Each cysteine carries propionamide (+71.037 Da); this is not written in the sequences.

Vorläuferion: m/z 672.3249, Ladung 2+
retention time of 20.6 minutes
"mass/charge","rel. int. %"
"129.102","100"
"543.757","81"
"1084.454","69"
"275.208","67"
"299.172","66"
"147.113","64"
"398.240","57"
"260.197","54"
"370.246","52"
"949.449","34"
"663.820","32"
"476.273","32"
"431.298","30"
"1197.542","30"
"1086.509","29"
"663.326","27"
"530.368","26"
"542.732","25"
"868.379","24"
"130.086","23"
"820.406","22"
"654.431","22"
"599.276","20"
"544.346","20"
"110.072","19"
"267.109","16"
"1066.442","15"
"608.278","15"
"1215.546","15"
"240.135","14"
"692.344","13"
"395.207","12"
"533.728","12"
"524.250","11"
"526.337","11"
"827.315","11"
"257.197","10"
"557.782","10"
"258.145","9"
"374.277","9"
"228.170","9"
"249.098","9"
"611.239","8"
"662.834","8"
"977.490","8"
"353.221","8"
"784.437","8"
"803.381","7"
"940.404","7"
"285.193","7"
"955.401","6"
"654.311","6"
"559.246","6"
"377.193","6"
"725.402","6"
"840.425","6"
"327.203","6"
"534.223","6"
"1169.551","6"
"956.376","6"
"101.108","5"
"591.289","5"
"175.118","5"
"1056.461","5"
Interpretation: KEHEQTDSEIK [secure]
PTMs: none
Calculated mass: 1342.6365 Da
Precursor error: -0.9 ppm
Intensity explained: 63%
Bonds covered: 8 of 10
Source protein: Thyroid receptor-interacting protein 11 (TRIP11, Q15643)
Measured neutral mass: 1342.635 Da
Order not fixed by the main ion series: T6-D7, S8-E9
Peaks accounted for: 101.11 -> a1, 110.07 -> H immonium, 129.10 -> y1-H2O, 130.09 -> y1-NH3, 147.11 -> y1, 240.14 -> b2-H2O, 249.10 -> internal EH-H2O, 258.15 -> b2, 260.20 -> y2, 267.11 -> internal EH, 377.19 -> b3-H2O, 395.21 -> b3, 476.27 -> y4, 524.25 -> b4, 533.73 -> b9-H2O 2+, 534.22 -> b9-NH3 2+, 542.73 -> b9 2+, 543.76 -> y9 2+, 599.28 -> b10 2+, 608.28 -> y10 2+, 663.33 -> p-H2O 2+, 663.82 -> p-NH3 2+, 692.34 -> y6, 803.38 -> y7-NH3, 820.41 -> y7, 868.38 -> b7, 949.45 -> y8, 1056.46 -> a9, 1066.44 -> b9-H2O, 1084.45 -> b9, 1086.51 -> y9, 1169.55 -> a10, 1197.54 -> b10, 1215.55 -> y10

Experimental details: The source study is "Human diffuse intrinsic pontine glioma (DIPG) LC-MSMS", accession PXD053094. Organism: Homo sapiens. Sample details: material: anti-Flag immunoprecipitate from whole-cell lysate; extract: Flag affinity pull-down, SDS-PAGE gel bands. Peptides were produced with trypsin as the protease. Fragmentation by HCD; spectra measured on Q Exactive HF.